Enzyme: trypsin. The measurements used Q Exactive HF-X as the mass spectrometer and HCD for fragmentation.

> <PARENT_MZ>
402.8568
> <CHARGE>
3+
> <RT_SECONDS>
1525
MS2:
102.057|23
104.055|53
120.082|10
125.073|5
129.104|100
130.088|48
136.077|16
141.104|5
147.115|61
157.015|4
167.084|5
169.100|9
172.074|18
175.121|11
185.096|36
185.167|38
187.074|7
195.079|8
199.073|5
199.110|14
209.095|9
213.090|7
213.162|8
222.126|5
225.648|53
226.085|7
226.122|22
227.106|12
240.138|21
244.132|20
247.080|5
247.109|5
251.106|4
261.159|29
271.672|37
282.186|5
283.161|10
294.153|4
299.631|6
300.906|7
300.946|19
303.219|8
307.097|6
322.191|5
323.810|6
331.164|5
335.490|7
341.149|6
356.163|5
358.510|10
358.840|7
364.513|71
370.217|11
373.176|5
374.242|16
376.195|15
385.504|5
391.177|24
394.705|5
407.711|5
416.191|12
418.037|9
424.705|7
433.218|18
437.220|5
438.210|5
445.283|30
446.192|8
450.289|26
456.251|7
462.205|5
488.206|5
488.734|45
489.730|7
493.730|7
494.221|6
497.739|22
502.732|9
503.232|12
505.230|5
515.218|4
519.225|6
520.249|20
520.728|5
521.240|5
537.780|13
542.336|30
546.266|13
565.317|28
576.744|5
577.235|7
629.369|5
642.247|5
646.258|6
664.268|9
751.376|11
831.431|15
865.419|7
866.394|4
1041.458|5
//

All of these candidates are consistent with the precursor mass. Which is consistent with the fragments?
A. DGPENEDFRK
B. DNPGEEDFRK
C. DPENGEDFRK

Answer: C
Matched b and y ions stand at 8 for A, 8 for B and 14 for C.

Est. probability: 0.99
Marked peaks: 147.115 y1, 303.219 y2, 450.289 y3, 225.648 y3(2+), 565.317 y4, 283.161 y4(2+), 751.376 y6, 376.195 y6(2+), 865.419 y7, 433.218 y7(2+), 497.739 y8(2+), 546.266 y9(2+), 364.513 y9(3+), 213.090 b2, 642.247 b6, 129.104 y1-H2O, 130.088 y1-NH3, 424.705 y7-NH3(2+), 488.734 y8-H2O(2+), 195.079 b2-H2O, 185.096 a2, 341.149 internal PEN, 102.057 Imm-E, 120.082 Imm-F
Apparently also in the isolation window: MDKSDSPALNK [z=3] - 247.080 b2, 261.159 y2, 374.242 y3, 445.283 y4, 462.205 b4, 542.336 y5, 577.235 b5, 629.369 y6, 664.268 b6, 831.431 y8